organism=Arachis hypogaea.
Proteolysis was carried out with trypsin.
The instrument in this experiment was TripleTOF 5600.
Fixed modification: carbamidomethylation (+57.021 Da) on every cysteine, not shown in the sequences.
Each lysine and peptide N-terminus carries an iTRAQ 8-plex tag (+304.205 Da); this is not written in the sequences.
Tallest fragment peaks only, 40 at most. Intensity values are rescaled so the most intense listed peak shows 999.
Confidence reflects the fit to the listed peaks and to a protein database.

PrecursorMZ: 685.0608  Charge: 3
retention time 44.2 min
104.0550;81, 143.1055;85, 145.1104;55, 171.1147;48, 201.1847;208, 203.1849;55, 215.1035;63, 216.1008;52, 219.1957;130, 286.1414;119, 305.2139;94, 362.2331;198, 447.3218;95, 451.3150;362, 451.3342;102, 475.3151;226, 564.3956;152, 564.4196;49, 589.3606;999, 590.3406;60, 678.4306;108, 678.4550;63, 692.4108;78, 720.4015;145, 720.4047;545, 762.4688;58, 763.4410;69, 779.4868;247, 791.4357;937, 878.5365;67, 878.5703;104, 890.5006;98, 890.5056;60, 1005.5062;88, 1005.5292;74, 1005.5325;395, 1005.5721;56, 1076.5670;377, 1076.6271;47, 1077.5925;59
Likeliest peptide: GINMAVDAVVTNLK (99%)
PTMs: only the fixed ones; Mass error: -12.5 ppm; Bonds covered: 13 of 13; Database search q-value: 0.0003; Observed mass: 2052.161 Da; Order not fixed by the main ion series: none
Explained peaks:
104.0550 immonium M
215.1035 internal-VD
286.1414 internal-AVD
305.2139 intact tag
362.2331 b1
447.3218 a2
451.3150 y1
475.3151 b2
564.3956 y2
589.3606 b3
678.4550 y3
720.4015 b4
762.4688 y4-NH3
763.4410 a5
779.4868 y4
791.4357 b5
878.5703 y5
890.5056 b6
1005.5325 b7
1076.5670 b8